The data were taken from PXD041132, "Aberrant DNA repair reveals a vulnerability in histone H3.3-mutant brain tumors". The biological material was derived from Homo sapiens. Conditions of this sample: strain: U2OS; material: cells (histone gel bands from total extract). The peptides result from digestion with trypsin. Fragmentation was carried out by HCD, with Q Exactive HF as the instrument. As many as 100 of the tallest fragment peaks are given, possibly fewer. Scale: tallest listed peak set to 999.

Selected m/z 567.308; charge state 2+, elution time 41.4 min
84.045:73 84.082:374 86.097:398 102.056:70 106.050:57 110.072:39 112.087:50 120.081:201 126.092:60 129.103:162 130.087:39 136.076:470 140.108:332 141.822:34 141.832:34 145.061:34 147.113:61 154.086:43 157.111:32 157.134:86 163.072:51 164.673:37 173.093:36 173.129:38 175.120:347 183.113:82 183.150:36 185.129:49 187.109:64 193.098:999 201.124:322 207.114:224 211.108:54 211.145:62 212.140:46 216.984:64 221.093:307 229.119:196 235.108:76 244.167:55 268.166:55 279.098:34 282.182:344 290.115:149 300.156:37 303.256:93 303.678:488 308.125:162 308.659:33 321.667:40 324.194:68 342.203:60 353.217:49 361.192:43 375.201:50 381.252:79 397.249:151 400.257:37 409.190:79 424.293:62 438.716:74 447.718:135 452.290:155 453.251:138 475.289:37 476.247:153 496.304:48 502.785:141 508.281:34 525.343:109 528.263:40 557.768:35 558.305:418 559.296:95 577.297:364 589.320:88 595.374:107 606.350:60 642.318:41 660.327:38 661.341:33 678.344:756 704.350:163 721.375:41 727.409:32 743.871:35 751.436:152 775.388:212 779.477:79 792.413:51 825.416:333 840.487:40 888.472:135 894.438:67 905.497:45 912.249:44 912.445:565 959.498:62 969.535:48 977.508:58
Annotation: 175.120 = y1 +R | 606.350 = y4 +FQR | 303.678 = y4++ | 721.375 = y5 +D | 361.192 = y5++ | 792.413 = y6 +A | 905.497 = y7 +L | 453.251 = y7++ | 502.785 = y8++ +V | 229.119 = b2 +EV | 342.203 = b3 +L | 528.263 = b5 +AD | 959.498 = b8 +FQR | 157.111 = y1-H2O | 589.320 = y4-NH3 | 704.350 = y5-NH3 | 775.388 = y6-NH3 | 888.472 = y7-NH3 | 211.108 = b2-H2O | 324.194 = b3-H2O | 102.056 = a1 | 201.124 = a2 | 558.305 = precursor-H2O++ | 300.156 = int(LAD) | 84.045 = E-H2O immonium | 86.097 = L/I immonium | 112.087 = R-NH3 immonium | 120.081 = F immonium
Top candidate: EVLADFQRR (98%)
Modified residues: none; Theoretical neutral mass: 1132.5989 Da; Intensity explained: 31%; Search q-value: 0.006; Organism: Homo sapiens; Neutral mass: 1132.601 Da; Residues whose order the peaks leave open: F6-R8
Probable second peptide in the scan: GYSFTTTAER (2+), giving 221.093 = b2 | 308.125 = b3 | 375.201 = y3 | 476.247 = y4 | 577.297 = y5 | 678.344 = y6 | 825.416 = y7 | 912.445 = y8